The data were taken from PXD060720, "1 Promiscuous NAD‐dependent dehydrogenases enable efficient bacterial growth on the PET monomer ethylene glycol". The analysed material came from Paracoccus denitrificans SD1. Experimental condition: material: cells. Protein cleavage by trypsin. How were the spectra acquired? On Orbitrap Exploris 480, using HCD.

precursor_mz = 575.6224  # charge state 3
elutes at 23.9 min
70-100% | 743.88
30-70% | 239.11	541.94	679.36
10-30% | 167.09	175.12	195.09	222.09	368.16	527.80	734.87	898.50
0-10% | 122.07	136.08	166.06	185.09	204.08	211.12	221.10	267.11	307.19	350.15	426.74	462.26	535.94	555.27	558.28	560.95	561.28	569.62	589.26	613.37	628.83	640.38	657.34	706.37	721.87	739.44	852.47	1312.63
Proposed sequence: THETSDRPSTPILDR 0.99
Mods: none; Elemental formula: C71H117N23O27; Monoisotopic mass: 1723.8489 Da; Precursor mass error: -2.1 ppm; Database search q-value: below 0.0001; Source protein: 1-deoxy-D-xylulose-5-phosphate synthase (dxs, A1AZ20); Stretches of unproven order: S5-D6, P8-T10, P11-D14
Fragment assignments: [(175.12, "y_1+"), (613.37, "y_5+"), (307.19, "y_5++"), (898.50, "y_8+"), (527.80, "y_9++"), (628.83, "y_11++"), (679.36, "y_12++"), (743.88, "y_13++"), (541.94, "y_14+++"), (239.11, "b_2+"), (368.16, "b_3+"), (734.87, "y_13-H2O++"), (221.10, "b_2-H2O+"), (350.15, "b_3-H2O+"), (211.12, "a_2+"), (569.62, "precursor-H2O+++"), (185.09, "int PS"), (267.11, "int HE")]